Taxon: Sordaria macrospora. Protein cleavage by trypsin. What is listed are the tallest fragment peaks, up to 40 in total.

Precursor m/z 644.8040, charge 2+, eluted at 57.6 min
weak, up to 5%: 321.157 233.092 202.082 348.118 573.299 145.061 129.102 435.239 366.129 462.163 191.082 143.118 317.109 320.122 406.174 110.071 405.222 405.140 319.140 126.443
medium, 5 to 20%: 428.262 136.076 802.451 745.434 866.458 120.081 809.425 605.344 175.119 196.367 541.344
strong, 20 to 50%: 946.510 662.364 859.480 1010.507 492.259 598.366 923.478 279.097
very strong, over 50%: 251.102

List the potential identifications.
DYSGGFGIGLM(+15.99)R, high, 99%

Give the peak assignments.
175.119	y1 +R
435.239	y3 +LM(+15.99)
492.259	y4 +G
605.344	y5 +I
662.364	y6 +G
809.425	y7 +F
405.222	y7++
866.458	y8 +G
923.478	y9 +G
1010.507	y10 +S
279.097	b2 +DY
366.129	b3 +S
428.262	y4-CH4SO
541.344	y5-CH4SO
598.366	y6-CH4SO
745.434	y7-CH4SO
859.480	y9-CH4SO
946.510	y10-CH4SO
348.118	b3-H2O
405.140	b4-H2O
462.163	b5-H2O
251.102	a2
145.061	internal SG
202.082	internal SGG
319.140	internal GGFG
120.081	Imm-F
136.076	Imm-Y

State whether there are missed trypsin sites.
Zero missed sites.

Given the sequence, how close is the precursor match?
The error is +1.3 ppm, given a calculated m/z of 644.8032.

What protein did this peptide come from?
3-hydroxyisobutyrate dehydrogenase (SMACR_04681, A0A8S8ZUH6), residues 275 to 286.